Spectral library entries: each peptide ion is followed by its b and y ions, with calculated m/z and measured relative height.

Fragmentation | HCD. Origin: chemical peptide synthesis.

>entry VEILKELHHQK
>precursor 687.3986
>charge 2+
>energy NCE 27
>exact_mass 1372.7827
Ion m/z | norm. int. | annotation
----- | ----- | -----
147.113 | 33.8 | y1
229.118 | 100.0 | b2
275.171 | 30.3 | y2
342.202 | 80.4 | b3
412.230 | 69.7 | y3
455.286 | 17.9 | b4
516.801 | 46.6 | y8^2+
549.289 | 53.6 | y4
573.343 | 99.1 | y9^2+
614.346 | 90.2 | b10^2+
637.864 | 38.6 | y10^2+
662.373 | 25.4 | y5
712.424 | 27.3 | b6
791.416 | 73.1 | y6
919.511 | 86.6 | y7
962.567 | 50.5 | b8
1032.595 | 50.4 | y8
1099.626 | 52.4 | b9
1145.679 | 28.3 | y9

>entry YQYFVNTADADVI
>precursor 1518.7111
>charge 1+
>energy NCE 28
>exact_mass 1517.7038
Ion m/z | norm. int. | annotation
----- | ----- | -----
292.129 | 84.5 | b2
455.193 | 100.0 | b3
602.261 | 66.6 | b4
701.329 | 66.5 | b5
815.372 | 21.1 | b6
916.420 | 46.1 | b7
1288.548 | 20.8 | b11

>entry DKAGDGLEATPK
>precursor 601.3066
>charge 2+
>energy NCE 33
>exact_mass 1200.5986
Ion m/z | norm. int. | annotation
----- | ----- | -----
147.113 | 12.6 | y1
244.129 | 38.1 | b2
244.166 | 87.6 | y2
315.166 | 27.5 | b3
345.213 | 16.5 | y3
372.188 | 5.5 | b4
393.685 | 0.5 | b8^2+
416.250 | 10.9 | y4
429.204 | 0.8 | b9^2+
479.727 | 0.6 | b10^2+
487.215 | 13.3 | b5
528.254 | 0.8 | b11^2+
543.793 | 30.2 | y11^2+
545.293 | 7.1 | y5
657.320 | 3.7 | b7
658.377 | 2.2 | y6
786.363 | 7.3 | b8
830.425 | 12.6 | y8
857.400 | 5.3 | b9
887.447 | 61.5 | y9
958.484 | 100.0 | y10
1055.500 | 0.7 | b11

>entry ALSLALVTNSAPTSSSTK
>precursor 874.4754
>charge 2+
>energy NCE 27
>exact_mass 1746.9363
Ion m/z | norm. int. | annotation
----- | ----- | -----
147.113 | 16.0 | y1
185.128 | 16.9 | b2
272.160 | 43.1 | b3
335.193 | 8.1 | y3
385.245 | 22.1 | b4
456.282 | 55.6 | b5
509.257 | 13.5 | y5
569.366 | 28.7 | b6
668.434 | 12.3 | b7
707.357 | 80.2 | y7
778.394 | 35.0 | y8
865.426 | 56.2 | y9
979.469 | 37.7 | y10
1080.517 | 100.0 | y11
1179.585 | 63.9 | y12
1292.669 | 31.6 | y13
1363.706 | 20.9 | y14